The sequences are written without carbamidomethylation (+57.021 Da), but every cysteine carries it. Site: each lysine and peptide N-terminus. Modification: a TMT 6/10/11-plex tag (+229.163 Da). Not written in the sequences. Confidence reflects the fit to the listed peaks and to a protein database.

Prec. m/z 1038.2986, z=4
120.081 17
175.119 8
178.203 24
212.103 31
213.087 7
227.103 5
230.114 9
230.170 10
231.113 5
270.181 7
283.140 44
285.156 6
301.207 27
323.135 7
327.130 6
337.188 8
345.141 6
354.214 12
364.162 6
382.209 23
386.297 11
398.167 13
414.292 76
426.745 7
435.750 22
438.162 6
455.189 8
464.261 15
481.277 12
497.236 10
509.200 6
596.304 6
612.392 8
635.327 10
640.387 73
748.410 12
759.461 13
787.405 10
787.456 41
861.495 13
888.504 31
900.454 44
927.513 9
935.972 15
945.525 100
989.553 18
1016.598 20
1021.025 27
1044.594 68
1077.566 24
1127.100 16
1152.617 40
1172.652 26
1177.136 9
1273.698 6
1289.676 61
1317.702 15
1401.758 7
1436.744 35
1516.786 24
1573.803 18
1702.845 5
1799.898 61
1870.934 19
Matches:
* ALPEFTGVQTQDPNAVVIGLAPEHFHYQLLNQAFR [0.99]
PTMs: only the fixed ones | Formula: C188[13C]4H290N49[15N]O53 | Monoisotopic mass: 4149.1639 Da | Mass error: +0.3 ppm | Share of listed intensity explained: 90% | Source protein: Haloacid dehalogenase-like hydrolase domain-containing protein 2 (Hdhd2, Q3UGR5) | Position in protein: 98-132 | Protein's organism: Mus musculus | Order not fixed by the main ion series: P3-E4, P13-V16, G19-L20, N31-F34
Fragment assignments:
120.081 17 F immonium
175.119 8 y1+
178.203 24 unassigned
212.103 31 internal-PN
213.087 7 internal-DP
227.103 5 internal-PE
230.114 9 internal-QT
230.170 10 tag ion
231.113 5 unassigned
270.181 7 internal-AVV
283.140 44 internal-PNA
285.156 6 internal-GVQ
301.207 27 b1+
323.135 7 unassigned
327.130 6 internal-DPN
337.188 8 unassigned
345.141 6 internal-TQD
354.214 12 unassigned
364.162 6 internal-PEH
382.209 23 internal-PNAV
386.297 11 a2+
398.167 13 internal-DPNA
414.292 76 b2+
426.745 7 unassigned
435.750 22 unassigned
438.162 6 unassigned
455.189 8 internal-QDPN
464.261 15 unassigned
481.277 12 internal-PNAVV
497.236 10 unassigned
509.200 6 unassigned
596.304 6 unassigned
612.392 8 a4+
635.327 10 y5+
640.387 73 b4+
748.410 12 y6+
759.461 13 a5+
787.405 10 y12++
787.456 41 b5+
861.495 13 y7+
888.504 31 b6+
900.454 44 y14++
927.513 9 b7-H2O+
935.972 15 y15++
945.525 100 b7+
989.553 18 y8+
1016.598 20 a8+
1021.025 27 y17++
1044.594 68 b8+
1077.566 24 y18++
1127.100 16 y19++
1152.617 40 y9+
1172.652 26 b9+
1177.136 9 unassigned
1273.698 6 b10+
1289.676 61 y10+
1317.702 15 y23++
1401.758 7 b11+
1436.744 35 y11+
1516.786 24 b12+
1573.803 18 y12+
1702.845 5 y13+
1799.898 61 y14+
1870.934 19 y15+

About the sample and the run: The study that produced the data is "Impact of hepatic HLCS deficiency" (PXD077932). The sample under study is from Mus musculus. Sample conditions: run type: fraction series; material: liver; genotype: Hlcs floxed; time: 24 h fasted; tmt mix: eGFP-injected control and iCre-injected Hlcs liver knockout; fraction: 10. Protein digestion was performed with trypsin. The mass spectrometer used was Orbitrap Fusion Lumos, with HCD as the fragmentation method.